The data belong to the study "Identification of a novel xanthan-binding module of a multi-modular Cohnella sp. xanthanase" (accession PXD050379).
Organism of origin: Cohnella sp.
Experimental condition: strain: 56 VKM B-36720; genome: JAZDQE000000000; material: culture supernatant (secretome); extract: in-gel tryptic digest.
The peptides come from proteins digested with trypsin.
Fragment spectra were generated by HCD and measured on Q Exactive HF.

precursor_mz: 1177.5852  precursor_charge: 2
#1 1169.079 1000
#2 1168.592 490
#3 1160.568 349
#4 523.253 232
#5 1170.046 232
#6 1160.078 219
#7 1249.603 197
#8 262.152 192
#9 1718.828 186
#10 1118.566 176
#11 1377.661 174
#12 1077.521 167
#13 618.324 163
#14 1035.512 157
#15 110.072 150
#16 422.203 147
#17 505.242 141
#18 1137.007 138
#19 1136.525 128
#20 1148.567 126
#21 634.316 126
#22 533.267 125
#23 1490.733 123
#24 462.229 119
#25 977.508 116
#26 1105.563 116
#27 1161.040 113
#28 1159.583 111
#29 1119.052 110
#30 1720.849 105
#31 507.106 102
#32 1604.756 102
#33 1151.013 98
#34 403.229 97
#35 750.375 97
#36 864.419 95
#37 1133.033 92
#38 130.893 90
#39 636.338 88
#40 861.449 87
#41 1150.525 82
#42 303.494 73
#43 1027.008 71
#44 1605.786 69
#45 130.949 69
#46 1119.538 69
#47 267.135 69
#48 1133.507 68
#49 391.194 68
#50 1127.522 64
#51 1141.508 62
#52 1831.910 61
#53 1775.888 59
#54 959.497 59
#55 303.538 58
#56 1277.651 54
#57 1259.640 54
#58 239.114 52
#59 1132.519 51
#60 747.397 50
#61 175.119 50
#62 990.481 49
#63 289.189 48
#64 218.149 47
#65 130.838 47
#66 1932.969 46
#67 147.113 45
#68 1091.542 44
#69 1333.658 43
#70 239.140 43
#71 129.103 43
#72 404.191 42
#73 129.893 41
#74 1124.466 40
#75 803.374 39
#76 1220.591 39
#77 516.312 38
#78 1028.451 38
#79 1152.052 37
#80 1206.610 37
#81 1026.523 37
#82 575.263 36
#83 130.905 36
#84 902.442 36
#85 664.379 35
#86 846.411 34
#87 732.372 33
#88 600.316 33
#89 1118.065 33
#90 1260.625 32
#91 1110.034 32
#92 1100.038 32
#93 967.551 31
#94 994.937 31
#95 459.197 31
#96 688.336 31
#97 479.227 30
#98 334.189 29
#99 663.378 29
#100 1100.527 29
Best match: [+42.0106]-LEHTINNLQTASENLTAAESR 0.90
Molecular formula: C97H160N30O38
Error: +2.1 ppm
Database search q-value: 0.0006
Stretches of unproven order: none
Peak labels: 110.072 [imm. H]; 175.119 [y1]; 239.114 [int(HT)]; 262.152 [y2]; 267.135 [b2-H2O]; 391.194 [y3]; 404.191 [b3-H2O]; 422.203 [b3]; 462.229 [y4]; 505.242 [b4-H2O]; 523.253 [b4]; 533.267 [y5]; 618.324 [b5-H2O]; 634.316 [y6]; 636.338 [b5]; 732.372 [b6-H2O]; 747.397 [y7]; 750.375 [b6]; 846.411 [b7-H2O]; 861.449 [y8]; 864.419 [b7]; 902.442 [b16-H2O++]; 959.497 [b8-H2O]; 977.508 [b8]; 990.481 [y9]; 1026.523 [y19-H2O++]; 1027.008 [y19-NH3++]; 1035.512 [y19++]; 1077.521 [y10]; 1100.038 [y20++]; 1105.563 [b9]; 1148.567 [y11]; 1168.592 [p-H2O++]; 1169.079 [p-NH3++]; 1206.610 [b10]; 1249.603 [y12]; 1259.640 [b11-H2O]; 1260.625 [b11-NH3]; 1277.651 [b11]; 1377.661 [y13]; 1490.733 [y14]; 1718.828 [y16]; 1720.849 [b15]; 1831.910 [y17]; 1932.969 [y18]